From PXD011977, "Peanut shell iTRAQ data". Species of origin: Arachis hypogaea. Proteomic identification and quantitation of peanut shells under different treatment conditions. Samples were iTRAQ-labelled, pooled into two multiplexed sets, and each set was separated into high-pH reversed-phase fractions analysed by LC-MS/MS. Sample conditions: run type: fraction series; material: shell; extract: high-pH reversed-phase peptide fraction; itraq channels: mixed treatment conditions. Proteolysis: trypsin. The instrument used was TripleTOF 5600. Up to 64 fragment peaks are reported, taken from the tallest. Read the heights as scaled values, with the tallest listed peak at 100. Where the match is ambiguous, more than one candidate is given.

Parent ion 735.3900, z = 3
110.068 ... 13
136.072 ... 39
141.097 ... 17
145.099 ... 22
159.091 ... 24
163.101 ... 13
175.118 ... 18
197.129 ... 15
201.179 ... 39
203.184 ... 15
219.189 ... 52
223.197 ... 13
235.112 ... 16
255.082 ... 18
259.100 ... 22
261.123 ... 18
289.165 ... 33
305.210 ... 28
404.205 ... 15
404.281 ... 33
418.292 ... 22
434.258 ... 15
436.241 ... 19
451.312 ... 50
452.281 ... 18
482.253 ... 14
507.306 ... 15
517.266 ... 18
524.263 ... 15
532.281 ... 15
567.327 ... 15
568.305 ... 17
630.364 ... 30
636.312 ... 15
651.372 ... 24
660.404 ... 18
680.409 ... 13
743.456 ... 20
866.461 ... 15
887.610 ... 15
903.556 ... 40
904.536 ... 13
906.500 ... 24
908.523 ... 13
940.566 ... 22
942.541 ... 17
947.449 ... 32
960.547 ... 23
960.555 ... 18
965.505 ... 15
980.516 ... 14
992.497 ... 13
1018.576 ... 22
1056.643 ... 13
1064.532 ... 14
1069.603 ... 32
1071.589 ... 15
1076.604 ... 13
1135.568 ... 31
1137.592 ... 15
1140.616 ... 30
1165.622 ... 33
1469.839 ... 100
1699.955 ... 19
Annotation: 175.118 (y1), 289.165 (y2), 517.266 (y4), 630.364 (y5), 743.456 (y6), 906.500 (y7), 1140.616 (y9), 1064.532 (b7), 1135.568 (b8), 947.449 (b6-H2O), 305.210 (tag ion)
Suggested sequence: [+304.2054]-MQNEGTVAYYLLLDNR
P(correct): 0.99
Molecular formula: C90[13C]7H154N25[15N]O30S | Precursor error: +10.5 ppm | Backbone bonds with an ion: 8 of 15 | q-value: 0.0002 | Precursor neutral mass: 2203.148 Da | Stretches of unproven order: M1-V7, L13-D14